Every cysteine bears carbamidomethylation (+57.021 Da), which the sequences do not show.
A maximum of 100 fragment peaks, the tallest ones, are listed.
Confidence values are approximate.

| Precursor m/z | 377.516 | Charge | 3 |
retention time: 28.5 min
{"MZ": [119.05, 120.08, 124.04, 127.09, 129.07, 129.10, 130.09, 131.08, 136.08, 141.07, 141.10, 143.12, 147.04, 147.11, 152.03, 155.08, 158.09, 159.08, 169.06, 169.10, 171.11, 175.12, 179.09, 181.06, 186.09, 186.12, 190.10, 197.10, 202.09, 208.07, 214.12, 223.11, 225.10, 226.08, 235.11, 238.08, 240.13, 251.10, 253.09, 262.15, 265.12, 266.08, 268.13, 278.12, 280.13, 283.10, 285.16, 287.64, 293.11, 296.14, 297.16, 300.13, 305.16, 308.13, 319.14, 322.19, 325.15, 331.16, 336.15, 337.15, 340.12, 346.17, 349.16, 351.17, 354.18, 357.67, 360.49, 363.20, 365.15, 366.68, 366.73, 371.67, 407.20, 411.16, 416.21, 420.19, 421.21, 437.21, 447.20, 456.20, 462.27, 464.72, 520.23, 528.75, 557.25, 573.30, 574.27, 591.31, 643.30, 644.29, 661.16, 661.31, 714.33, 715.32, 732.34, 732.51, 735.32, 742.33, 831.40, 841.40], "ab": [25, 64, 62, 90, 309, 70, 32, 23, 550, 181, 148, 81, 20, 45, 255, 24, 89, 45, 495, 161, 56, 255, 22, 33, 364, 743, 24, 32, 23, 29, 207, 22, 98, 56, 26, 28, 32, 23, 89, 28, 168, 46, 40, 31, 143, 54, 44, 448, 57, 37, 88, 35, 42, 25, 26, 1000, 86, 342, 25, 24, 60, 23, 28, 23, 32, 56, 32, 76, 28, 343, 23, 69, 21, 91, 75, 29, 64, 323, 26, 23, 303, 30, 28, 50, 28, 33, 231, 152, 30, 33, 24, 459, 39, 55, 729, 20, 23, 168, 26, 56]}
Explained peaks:
* 120.08 = imm(F)
* 131.08 = int AS-CO
* 141.07 = int AS-H2O
* 143.12 = int VA-CO
* 158.09 = a2
* 159.08 = int AS
* 169.06 = b2-NH3
* 171.11 = int VA
* 175.12 = y1
* 186.09 = b2
* 186.12 = int NV-CO
* 197.10 = int SH-CO
* 214.12 = int NV
* 225.10 = int SH
* 253.09 = int HD
* 278.12 = int ASH-H2O
* 283.10 = b3-NH3
* 285.16 = int NVA
* 287.64 = y4++
* 296.14 = int ASH
* 300.13 = b3
* 305.16 = y2-NH3
* 322.19 = y2
* 331.16 = y5++
* 340.12 = int SHD
* 357.67 = y6-H2O++
* 366.68 = y6++
* 407.20 = y7-H2O++
* 411.16 = int ASHD
* 416.21 = y7++
* 420.19 = y3-NH3
* 437.21 = y3
* 464.72 = y8-NH3++
* 528.75 = y9-NH3++
* 557.25 = y4-NH3
* 574.27 = y4
* 643.30 = y5-H2O
* 661.31 = y5
* 714.33 = y6-H2O
* 732.34 = y6
Possible identities:
* GQNVASHDFR: 99%
Elemental formula: C47H71N17O16
Matched intensity: 64%
Backbone bonds with an ion: 8 of 9
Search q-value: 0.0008
Cleavage: one end was not made by the enzyme

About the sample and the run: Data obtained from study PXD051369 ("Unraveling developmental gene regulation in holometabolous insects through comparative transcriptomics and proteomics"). Organism of origin: Bombyx mori. The sample: material: whole animal; time: egg, freshly laid (white); stage: egg. Digestion of the proteins employed trypsin. Fragmentation by HCD; spectra measured on Orbitrap Exploris 480.